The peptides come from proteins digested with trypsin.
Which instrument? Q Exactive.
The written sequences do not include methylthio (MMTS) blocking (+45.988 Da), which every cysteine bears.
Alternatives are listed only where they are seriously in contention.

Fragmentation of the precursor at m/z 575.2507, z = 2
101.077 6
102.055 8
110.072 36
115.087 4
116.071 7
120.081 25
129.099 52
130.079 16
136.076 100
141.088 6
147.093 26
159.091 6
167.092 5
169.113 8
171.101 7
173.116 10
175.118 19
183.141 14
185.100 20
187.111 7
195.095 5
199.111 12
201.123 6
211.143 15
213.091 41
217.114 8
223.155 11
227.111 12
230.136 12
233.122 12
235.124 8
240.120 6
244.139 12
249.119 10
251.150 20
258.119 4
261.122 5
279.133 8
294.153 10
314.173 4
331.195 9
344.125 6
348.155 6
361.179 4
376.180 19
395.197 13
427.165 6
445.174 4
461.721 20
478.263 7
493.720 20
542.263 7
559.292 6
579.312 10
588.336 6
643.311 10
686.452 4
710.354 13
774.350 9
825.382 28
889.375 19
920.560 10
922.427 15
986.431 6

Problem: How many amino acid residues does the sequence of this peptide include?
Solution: 9 residues in total.

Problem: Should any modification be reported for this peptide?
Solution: Yep: oxidation on M8.

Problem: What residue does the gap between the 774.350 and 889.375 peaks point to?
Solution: The interval measures 115.025 and matches aspartate (D), residue mass 115.027.

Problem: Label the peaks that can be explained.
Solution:
120.081: immonium F
136.076: immonium Y
261.122: b2
331.195: y3-CH4SO
344.125: PDM internal
348.155: a3
395.197: y3
445.174: PDMT internal
461.721: y8-CH4SO++
478.263: y4-CH4SO
493.720: y8++
542.263: y4
579.312: y5-CH4SO
643.311: y5
710.354: y6-CH4SO
774.350: y6
825.382: y7-CH4SO
889.375: y7
922.427: y8-CH4SO
986.431: y8

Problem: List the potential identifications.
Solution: YPDMTFTM(ox)K
Reliability: 99%

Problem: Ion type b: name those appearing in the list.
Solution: b2.